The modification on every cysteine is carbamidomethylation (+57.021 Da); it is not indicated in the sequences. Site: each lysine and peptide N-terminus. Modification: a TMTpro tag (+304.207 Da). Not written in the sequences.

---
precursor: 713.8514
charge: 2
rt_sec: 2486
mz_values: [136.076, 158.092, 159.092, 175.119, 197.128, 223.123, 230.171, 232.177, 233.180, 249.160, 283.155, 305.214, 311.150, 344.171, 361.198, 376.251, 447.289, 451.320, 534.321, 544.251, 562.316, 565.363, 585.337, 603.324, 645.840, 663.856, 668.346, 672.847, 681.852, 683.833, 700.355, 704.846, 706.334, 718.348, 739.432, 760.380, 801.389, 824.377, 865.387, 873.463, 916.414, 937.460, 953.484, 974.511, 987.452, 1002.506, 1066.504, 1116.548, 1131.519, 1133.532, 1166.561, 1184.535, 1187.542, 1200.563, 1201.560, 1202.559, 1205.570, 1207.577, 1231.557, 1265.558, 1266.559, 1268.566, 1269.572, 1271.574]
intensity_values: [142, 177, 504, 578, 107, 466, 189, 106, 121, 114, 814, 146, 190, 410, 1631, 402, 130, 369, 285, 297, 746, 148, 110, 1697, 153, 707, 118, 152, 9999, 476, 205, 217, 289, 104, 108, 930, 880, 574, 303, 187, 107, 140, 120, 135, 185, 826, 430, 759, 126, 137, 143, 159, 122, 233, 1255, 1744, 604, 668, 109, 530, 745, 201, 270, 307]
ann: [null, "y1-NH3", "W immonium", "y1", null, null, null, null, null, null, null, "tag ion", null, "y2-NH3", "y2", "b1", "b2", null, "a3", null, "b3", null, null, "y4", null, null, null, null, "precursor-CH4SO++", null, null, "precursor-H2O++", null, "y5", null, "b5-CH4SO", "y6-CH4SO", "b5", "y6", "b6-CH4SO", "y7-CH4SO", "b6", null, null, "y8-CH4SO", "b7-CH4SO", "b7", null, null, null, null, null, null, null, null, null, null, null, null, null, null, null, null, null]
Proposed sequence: AADM[Oxidation]DLEWR 99%
Modified residues: oxidation on M4
Precursor mass error: -0.0 ppm
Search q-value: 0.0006
Protein: Plexin-A4 (Plxna4, Q80UG2)
Measured neutral mass: 1425.688 Da

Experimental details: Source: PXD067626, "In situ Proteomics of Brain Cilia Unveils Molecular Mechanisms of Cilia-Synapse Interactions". The sample is from Mus musculus. The sample: extract: streptavidin-enriched biotinylated proteins; fraction: fraction 3. Proteins were subjected to digestion with trypsin. Method used for fragmentation: HCD.